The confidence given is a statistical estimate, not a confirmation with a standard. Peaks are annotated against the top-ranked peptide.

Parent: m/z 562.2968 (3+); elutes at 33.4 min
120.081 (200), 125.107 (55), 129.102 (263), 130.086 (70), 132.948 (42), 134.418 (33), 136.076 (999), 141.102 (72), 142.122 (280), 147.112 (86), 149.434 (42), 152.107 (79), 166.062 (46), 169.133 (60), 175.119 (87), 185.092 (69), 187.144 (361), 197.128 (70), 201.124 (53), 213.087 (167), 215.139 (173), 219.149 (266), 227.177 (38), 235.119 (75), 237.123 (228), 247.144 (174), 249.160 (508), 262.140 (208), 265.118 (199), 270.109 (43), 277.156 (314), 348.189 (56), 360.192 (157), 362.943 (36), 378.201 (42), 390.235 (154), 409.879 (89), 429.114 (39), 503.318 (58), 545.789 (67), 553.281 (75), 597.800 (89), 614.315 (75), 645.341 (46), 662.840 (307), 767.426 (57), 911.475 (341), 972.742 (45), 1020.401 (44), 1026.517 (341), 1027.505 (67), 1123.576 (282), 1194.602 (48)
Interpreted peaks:
m/z 147.112: y1
m/z 262.140: y2
m/z 390.235: y3
m/z 503.318: y4
m/z 767.426: y6
m/z 911.475: y8
m/z 1026.517: y9
m/z 1123.576: y10
m/z 1194.602: y11
m/z 597.800: y11²⁺
m/z 215.139: b2
m/z 378.201: b3
m/z 129.102: y1-H2O
m/z 130.086: y1-NH3
m/z 553.281: y10-H2O²⁺
m/z 645.341: y12-H2O²⁺
m/z 197.128: b2-H2O
m/z 360.192: b3-H2O
m/z 187.144: a2
m/z 185.092: int(PD-CO)
m/z 213.087: int(PD)
m/z 237.123: int(TY-CO)
m/z 249.160: int(YI-CO)
m/z 265.118: int(TY)
m/z 270.109: int(PDG)
m/z 277.156: int(YI)
m/z 348.189: int(YIA)
m/z 136.076: immonium Y
Matches: {"LTYIAPDGSYTLKDK": "almost certain"}
Modifications: none; Elemental formula: C77H121N17O25; Precursor mass error: -2.0 ppm; Intensity explained: 70%; Cleavages seen: 11 of 14; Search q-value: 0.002; From protein: V-type proton ATPase catalytic subunit A (vapA, Q76NM6); Location: 170-184; Order not fixed by the main ion series: L1-T2, G8-S9, Y10-T11

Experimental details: Source species: Plasmodium falciparum 3D7. Sample conditions: material: infected red blood cells, mid-trophozoite stage; genotype: PTP7-GFP endogenous tag; treatment: GFP-Trap pull-down of PTP7-GFP; time: mid-trophozoite stage; medium: RPMI 1640 with human serum and AlbuMAX II, human red blood cells; extract: co-immunoprecipitation eluate (GFP-Trap). Protease for the digest: trypsin. Note that the instrument was Q Exactive HF.